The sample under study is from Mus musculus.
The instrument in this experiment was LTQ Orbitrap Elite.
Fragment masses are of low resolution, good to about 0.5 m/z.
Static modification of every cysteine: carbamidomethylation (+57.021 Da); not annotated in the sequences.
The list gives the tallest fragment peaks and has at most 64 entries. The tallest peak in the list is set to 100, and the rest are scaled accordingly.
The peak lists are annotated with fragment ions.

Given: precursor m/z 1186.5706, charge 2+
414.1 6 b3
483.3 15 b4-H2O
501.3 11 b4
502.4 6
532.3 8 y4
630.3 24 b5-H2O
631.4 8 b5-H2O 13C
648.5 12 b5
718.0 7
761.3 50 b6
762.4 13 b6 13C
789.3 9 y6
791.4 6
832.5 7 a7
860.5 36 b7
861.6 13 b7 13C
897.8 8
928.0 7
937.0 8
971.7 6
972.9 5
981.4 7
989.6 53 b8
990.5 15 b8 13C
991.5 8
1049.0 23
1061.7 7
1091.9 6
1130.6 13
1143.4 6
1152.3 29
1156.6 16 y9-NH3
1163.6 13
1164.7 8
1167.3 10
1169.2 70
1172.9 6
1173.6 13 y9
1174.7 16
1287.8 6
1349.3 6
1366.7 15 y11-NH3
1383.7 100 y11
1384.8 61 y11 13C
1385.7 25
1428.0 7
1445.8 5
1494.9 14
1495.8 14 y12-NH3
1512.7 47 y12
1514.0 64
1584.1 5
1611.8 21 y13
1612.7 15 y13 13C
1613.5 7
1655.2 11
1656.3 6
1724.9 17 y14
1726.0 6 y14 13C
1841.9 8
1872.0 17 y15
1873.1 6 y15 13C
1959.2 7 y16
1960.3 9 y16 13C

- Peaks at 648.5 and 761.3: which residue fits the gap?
  For a gap of 112.8, the match is leucine or isoleucine (L/I), with residue mass 113.1.

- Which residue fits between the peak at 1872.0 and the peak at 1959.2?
  The residue matching the gap of 87.2 is serine (S), residue mass 87.0.

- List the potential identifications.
  [+42.0106]-AYHSFLVEPISCHAWNKDR (secure, 99%)

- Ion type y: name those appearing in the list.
  y4, y6, y9, y11, y12, y13, y14, y15 and y16.